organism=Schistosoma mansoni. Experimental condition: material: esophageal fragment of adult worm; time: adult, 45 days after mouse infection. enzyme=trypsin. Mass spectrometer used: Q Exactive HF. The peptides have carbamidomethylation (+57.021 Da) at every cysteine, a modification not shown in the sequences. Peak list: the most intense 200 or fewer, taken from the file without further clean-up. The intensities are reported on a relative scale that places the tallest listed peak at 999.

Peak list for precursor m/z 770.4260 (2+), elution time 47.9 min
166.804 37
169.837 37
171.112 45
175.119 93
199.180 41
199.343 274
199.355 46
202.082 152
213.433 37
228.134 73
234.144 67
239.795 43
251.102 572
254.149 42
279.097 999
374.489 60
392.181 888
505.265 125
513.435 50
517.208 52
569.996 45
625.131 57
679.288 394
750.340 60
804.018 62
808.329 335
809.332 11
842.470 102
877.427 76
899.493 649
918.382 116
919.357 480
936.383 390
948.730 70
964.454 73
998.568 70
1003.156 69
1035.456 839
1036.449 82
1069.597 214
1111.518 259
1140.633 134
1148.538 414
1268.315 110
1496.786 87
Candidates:
1. ATVQAAVGPVALDTAR (good)
Formula: C66H114N20O22; Monoisotopic mass: 1538.8417 Da; Precursor error: -2.7 ppm; Share of listed intensity explained: 15%; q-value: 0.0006
Peak labels:
899.493 → y9
1069.597 → y11
1140.633 → y12
842.470 → y8
175.119 → y1
998.568 → y10
254.149 → b3-H2O
Probable second peptide in the scan: DYLLVQESNDESK [z=2] - y2 234.144, b2 279.097, b3 392.181, b4 505.265, y6 679.288, y7 808.329, y8 936.383, y9 1035.456, y10 1148.538